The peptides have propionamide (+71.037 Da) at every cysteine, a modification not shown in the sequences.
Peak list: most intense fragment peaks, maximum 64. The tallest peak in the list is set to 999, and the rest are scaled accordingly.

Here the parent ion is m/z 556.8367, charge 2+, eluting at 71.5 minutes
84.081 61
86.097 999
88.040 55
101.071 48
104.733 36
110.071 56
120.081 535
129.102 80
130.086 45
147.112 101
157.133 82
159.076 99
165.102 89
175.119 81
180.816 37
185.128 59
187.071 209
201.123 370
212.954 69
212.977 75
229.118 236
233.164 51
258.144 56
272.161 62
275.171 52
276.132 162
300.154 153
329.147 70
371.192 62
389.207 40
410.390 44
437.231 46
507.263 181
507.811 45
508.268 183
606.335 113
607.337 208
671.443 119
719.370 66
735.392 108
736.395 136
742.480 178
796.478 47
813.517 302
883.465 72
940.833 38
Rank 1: DAIAALGLLQK
Assignment confidence: 0.99
Alternative assignments: none in contention
Modifications: none
Formula: C50H89N13O15
Calculated monoisotopic mass: 1111.6601 Da
Error: -1.1 ppm
Matched intensity: 47%
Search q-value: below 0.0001
Species: Bos taurus
Explained peaks: imm. L/I 86.097, y8 813.517, b2 187.071, y7 742.480, b3 300.154, y6 671.443, y1 147.112, a2 159.076, int AI-CO 157.133, y1-H2O 129.102, a3 272.161, b4 371.192, imm. K-NH3 84.081, int AI 185.128, y2-NH3 258.144, a1 88.040, y2 275.171, imm. Q 101.071, y1-NH3 130.086

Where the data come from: Sample organism: Bos taurus. Digest: trypsin. Spectra were acquired on Q Exactive HF.